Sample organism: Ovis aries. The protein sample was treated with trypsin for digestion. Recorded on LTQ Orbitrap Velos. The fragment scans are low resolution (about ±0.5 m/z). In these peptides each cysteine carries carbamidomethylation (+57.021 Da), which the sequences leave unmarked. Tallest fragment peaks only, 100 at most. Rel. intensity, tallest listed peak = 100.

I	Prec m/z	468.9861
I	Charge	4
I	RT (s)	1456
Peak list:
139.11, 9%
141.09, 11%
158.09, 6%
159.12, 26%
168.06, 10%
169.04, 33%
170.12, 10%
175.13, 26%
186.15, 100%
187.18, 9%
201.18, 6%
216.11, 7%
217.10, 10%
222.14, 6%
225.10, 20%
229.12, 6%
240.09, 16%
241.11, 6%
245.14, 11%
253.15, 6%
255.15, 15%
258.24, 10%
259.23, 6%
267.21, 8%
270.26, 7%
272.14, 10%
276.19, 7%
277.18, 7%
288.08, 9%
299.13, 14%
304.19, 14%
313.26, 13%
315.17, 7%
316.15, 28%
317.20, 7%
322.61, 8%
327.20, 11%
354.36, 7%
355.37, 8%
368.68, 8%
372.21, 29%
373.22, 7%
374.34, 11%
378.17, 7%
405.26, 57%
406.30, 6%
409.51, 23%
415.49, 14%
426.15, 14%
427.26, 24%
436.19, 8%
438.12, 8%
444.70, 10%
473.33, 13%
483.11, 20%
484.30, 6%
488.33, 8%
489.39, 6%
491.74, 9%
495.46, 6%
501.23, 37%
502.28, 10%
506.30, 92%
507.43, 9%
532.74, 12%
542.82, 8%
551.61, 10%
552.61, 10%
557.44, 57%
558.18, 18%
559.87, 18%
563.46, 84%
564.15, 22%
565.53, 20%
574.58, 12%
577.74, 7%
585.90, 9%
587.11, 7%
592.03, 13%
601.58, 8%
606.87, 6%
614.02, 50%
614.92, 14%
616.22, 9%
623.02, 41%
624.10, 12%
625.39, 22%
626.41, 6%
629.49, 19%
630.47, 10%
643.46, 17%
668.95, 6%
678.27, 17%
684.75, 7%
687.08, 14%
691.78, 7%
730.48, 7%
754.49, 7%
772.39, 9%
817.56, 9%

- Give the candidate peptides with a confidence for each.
    GKWEKPFEVEHTTER 0.99

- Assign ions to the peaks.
  175.13: y1; 304.19: y2; 405.26: y3; 506.30: y4; 643.46: y5; 772.39: y6; 436.19: y7++; 574.58: y9++; 623.02: y10++; 687.08: y11++; 563.46: y13+++; 186.15: b2; 372.21: b3; 315.17: b5++; 551.61: b9++; 488.33: y4-H2O; 614.02: y10-H2O++; 473.33: a4; 501.23: b4 or y8++; 159.12: imm. W; 373.22: b3 isotope; 406.30: y3 isotope; 507.43: y4 isotope

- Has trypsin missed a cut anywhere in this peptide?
  Total missed: 1 (after K2).